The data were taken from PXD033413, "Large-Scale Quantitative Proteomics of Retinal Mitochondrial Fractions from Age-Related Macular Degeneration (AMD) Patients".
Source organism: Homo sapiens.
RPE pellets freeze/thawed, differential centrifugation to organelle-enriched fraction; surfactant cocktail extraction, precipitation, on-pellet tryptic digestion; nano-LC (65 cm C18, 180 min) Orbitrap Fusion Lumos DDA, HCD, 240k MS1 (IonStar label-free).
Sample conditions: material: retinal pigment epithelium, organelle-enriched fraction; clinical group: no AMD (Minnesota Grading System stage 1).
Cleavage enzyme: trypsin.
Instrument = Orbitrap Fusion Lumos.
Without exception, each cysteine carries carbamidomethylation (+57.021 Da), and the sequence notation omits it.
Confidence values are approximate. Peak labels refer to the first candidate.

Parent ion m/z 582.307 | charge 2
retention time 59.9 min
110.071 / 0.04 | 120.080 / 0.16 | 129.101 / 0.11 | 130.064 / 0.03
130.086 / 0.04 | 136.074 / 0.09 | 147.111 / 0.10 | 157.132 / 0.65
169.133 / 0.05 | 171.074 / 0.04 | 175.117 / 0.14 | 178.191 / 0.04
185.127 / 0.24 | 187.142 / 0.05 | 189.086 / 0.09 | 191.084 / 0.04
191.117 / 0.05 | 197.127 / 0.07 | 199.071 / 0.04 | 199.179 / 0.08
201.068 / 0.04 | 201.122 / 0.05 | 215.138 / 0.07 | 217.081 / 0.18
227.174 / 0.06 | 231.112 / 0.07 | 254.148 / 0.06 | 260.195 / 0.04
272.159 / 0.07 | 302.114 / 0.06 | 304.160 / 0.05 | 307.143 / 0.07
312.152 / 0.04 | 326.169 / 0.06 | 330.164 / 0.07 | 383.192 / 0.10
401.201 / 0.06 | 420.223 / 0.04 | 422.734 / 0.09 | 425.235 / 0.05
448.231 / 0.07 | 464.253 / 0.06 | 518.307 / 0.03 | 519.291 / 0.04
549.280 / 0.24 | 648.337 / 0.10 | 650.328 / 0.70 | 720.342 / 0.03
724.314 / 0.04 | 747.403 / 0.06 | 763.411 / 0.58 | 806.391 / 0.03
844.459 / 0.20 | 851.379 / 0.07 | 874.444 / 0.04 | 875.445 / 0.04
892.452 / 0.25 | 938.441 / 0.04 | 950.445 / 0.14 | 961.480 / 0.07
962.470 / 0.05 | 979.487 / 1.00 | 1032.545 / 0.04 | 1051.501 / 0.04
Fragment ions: 175.117 = y1, 448.231 = y3, 549.280 = y4, 650.328 = y5, 763.411 = y6, 892.452 = y7, 979.487 = y8, 185.127 = b2, 272.159 = b3, 401.201 = b4, 874.444 = y7-H2O, 961.480 = y8-H2O, 254.148 = b3-H2O, 383.192 = b4-H2O, 157.132 = a2, 187.142 = int(LT-CO), 189.086 = int(SE-CO), 197.127 = int(LT-H2O), 199.071 = int(SE-H2O), 201.122 = int(LS), 215.138 = int(LT), 217.081 = int(SE), 312.152 = int(LSE-H2O), 330.164 = int(LSE)
Plausible peptides:
* ALSELTTCLR, 0.99
PTMs: only the fixed ones; Chemical formula: C48H86N14O17S; Monoisotopic mass: 1162.6016 Da; Explained intensity: 66%; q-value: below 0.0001; Protein match: Stromal interaction molecule 2 (STIM2, Q9P246); Location: 419-428; Species: Homo sapiens